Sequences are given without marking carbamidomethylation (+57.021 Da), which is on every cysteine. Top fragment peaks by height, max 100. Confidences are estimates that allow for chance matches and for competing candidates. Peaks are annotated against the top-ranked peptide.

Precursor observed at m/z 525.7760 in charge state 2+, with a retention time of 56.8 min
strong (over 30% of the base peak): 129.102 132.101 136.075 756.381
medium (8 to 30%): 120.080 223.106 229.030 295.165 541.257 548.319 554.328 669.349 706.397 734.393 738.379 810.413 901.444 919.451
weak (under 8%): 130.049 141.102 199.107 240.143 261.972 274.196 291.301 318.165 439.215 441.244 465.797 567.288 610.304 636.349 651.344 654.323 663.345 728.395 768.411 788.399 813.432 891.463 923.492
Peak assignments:
132.101  y1 +L
295.165  y2 +Y
610.304  y5 +IDS
441.244  b5
554.328  b6 +I
669.349  b7 +D
756.381  b8 +S
919.451  b9 +Y
651.344  b7-H2O
738.379  b8-H2O
901.444  b9-H2O
728.395  a8
541.257  internal-PAGSID
136.075  imm Y
Proposed peptide: KPAGSIDSYL - 99%
Formula: C47H75N11O16
Monoisotopic mass: 1049.5393 Da
Bonds covered: 5 of 9
Species: Homo sapiens
Precursor neutral mass: 1049.537 Da

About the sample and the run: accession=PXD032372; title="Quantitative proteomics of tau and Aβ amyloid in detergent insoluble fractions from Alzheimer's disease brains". The sample derives from Homo sapiens. Sample details: material: frontal cortex; clinical group: Alzheimer's disease. The digest was prepared with Lys-N. The instrument in this experiment was Orbitrap Eclipse; ions were fragmented by HCD.